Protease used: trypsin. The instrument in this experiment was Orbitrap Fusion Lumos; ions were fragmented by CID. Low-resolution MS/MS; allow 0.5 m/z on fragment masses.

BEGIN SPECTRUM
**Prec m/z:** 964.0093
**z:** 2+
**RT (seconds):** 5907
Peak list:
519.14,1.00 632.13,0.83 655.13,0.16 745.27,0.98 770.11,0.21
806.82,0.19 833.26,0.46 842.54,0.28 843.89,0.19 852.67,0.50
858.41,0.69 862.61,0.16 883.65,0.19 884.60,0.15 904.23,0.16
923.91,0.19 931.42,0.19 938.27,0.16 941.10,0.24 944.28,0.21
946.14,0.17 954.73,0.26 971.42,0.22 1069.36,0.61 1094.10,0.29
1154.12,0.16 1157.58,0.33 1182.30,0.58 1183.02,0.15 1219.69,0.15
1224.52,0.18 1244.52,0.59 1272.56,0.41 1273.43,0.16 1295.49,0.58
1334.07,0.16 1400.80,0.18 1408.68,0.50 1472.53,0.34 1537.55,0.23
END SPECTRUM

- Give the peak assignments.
    519.14 y4
  632.13 y5
  745.27 y6
  858.41 y7
  971.42 y8
  1157.58 y10
  1272.56 y11
  655.13 b7
  770.11 b8
  1069.36 b11
  1295.49 b13
  1408.68 b14
  1537.55 b15
  938.27 b10-H2O
  954.73 p-H2O++
  1273.43 y11 isotope

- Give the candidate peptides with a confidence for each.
  AAAEALQDGEIILLENTR [99%]

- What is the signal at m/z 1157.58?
  The m/z 1157.58 peak is y10, meaning the last 10 residues (GEIILLENTR), charge 1+.

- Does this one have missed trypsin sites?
  It has none.